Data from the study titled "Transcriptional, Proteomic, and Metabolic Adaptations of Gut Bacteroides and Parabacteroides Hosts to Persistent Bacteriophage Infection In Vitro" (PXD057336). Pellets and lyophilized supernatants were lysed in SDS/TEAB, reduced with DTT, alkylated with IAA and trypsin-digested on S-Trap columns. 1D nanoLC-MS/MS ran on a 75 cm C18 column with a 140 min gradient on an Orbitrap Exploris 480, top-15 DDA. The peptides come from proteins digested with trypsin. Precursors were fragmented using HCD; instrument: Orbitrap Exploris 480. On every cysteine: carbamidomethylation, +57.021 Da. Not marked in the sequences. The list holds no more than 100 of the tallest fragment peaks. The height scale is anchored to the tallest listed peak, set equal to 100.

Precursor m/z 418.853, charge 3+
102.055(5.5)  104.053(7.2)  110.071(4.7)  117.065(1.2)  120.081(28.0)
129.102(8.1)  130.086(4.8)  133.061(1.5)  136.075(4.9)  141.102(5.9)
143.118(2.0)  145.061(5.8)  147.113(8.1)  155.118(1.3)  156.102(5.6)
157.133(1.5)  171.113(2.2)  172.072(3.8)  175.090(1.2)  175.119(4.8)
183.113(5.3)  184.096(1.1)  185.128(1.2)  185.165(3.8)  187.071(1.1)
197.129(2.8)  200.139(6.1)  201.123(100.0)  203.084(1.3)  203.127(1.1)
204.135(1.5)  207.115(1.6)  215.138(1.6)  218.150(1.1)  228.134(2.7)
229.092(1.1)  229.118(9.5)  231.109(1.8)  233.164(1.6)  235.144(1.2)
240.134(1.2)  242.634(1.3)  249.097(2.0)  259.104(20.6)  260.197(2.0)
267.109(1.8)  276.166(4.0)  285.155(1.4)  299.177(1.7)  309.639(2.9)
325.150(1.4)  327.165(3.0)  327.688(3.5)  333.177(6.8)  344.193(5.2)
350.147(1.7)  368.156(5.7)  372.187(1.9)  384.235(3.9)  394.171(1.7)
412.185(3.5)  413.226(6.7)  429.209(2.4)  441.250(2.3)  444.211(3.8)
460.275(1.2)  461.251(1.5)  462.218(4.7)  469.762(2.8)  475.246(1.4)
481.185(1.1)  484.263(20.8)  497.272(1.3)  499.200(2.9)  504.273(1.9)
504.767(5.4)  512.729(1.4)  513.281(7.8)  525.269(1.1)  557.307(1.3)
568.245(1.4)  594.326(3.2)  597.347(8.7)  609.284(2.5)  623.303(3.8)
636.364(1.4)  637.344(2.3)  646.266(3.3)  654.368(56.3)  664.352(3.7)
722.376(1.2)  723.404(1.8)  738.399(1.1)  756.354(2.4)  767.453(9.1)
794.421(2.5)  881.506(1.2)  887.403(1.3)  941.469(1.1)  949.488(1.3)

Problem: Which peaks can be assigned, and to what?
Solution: 120.081 [Imm-F], 129.102 [y1-H2O], 147.113 [y1], 104.053 [Imm-M], 333.177 [y3], 368.156 [b3], 102.055 [Imm-E], 130.086 [y1-NH3], 110.071 [Imm-H], 462.218 [y4], 444.211 [y4-H2O], 646.266 [b5], 499.200 [b4], 609.284 [y5], 756.354 [y6], 350.147 [b3-H2O], 512.729 [y8(2+)], 568.245 [y9-H2O(2+)], 887.403 [y7], 481.185 [b4-H2O]

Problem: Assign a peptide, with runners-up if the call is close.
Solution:
1. TEHMFFEGEK (prob. 99%)